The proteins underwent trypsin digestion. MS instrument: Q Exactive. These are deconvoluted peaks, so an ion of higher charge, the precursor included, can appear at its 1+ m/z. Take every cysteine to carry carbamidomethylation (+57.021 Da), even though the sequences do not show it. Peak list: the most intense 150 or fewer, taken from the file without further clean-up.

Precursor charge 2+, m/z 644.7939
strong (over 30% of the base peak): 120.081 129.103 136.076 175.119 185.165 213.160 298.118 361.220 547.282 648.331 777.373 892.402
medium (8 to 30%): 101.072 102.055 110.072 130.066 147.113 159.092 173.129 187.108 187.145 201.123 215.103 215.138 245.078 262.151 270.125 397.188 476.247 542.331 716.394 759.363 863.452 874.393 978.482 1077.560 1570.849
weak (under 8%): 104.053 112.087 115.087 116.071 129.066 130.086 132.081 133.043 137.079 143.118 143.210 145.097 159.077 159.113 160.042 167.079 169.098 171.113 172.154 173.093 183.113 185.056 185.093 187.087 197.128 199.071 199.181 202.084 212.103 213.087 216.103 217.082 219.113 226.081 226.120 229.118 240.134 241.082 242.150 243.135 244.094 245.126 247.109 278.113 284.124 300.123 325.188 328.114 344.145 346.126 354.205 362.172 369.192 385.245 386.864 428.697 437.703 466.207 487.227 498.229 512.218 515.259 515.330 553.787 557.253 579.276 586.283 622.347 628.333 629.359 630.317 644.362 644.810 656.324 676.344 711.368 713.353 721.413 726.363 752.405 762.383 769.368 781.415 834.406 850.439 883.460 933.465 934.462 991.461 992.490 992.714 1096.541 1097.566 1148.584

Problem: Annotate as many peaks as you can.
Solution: 175.12 -> y1 | 262.15 -> y2 | 361.22 -> y3 | 476.25 -> y4 | 547.28 -> y5 | 648.33 -> y6 | 777.37 -> y7 | 892.40 -> y8 | 991.46 -> y9 | 298.12 -> b2 | 397.19 -> b3 | 512.22 -> b4 | 245.13 -> y2-NH3 | 630.32 -> y6-H2O | 759.36 -> y7-H2O | 874.39 -> y8-H2O | 437.70 -> y8-H2O++ | 270.13 -> a2 | 369.19 -> a3 | 145.10 -> TA-CO internal | 159.11 -> VS-CO internal | 169.10 -> VS-H2O internal | 173.09 -> TA internal | 187.11 -> VS internal | 215.10 -> VD internal | 217.08 -> DE-CO internal | 245.08 -> DE internal | 328.11 -> DET-H2O internal | 344.15 -> VDE internal | 346.13 -> DET internal | 101.07 -> Q immonium | 102.06 -> E immonium | 112.09 -> R-NH3 immonium | 159.09 -> W immonium

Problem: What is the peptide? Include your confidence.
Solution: (-17.03)-QWVDETADVSR (prob. 99%)

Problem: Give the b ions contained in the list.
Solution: b2, b3 and b4.

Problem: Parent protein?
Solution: Eukaryotic translation initiation factor 3 subunit 7-like protein (Tb06.26G9.950, Q587A3), residues 249 to 259.